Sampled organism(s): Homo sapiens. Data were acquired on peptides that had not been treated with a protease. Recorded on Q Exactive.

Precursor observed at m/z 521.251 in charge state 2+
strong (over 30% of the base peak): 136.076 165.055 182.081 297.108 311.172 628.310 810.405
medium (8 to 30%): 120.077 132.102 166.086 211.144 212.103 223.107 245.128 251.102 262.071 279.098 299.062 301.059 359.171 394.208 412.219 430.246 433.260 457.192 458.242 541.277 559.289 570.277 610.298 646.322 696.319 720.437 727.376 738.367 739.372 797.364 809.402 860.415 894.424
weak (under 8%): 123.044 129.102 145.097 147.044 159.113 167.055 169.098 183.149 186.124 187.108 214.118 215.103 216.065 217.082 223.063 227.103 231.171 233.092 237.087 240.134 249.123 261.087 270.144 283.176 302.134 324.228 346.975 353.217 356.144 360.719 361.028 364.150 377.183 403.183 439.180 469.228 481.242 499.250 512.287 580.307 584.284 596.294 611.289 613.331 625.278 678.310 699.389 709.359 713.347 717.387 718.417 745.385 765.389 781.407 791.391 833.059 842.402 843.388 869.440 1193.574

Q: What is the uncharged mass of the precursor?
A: Taking the proton mass 1.00728 off the m/z and then multiplying by 2 gives 1040.487 Da.

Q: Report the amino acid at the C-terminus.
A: Tyrosine, written Y.

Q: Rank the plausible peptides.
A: FPNVTSVDY [confident]

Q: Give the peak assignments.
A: [(136.08, "Imm-Y"), (182.08, "y1+"), (245.13, "b2+"), (279.10, "y2-H2O+"), (297.11, "y2+"), (302.13, "int(SVD)"), (311.17, "int(PNV)"), (359.17, "b3+"), (403.18, "int(TSVD)"), (412.22, "int(PNVT)"), (430.25, "a4+"), (458.24, "b4+"), (499.25, "int(PNVTS)"), (541.28, "b5-H2O+"), (559.29, "b5+"), (628.31, "b6-H2O+"), (646.32, "b6+"), (727.38, "b7-H2O+"), (745.39, "b7+"), (797.36, "y7+"), (842.40, "b8-H2O+"), (843.39, "b8-NH3+"), (860.42, "b8+"), (894.42, "y8+")]
Probably co-isolated: LPEETPAAVL, charge 2, m/z 520.29; its peaks: y1+ 132.10, b2+ 211.14, y2+ 231.17, b4+ 469.23, b5+ 570.28, b7+ 738.37, b8+ 809.40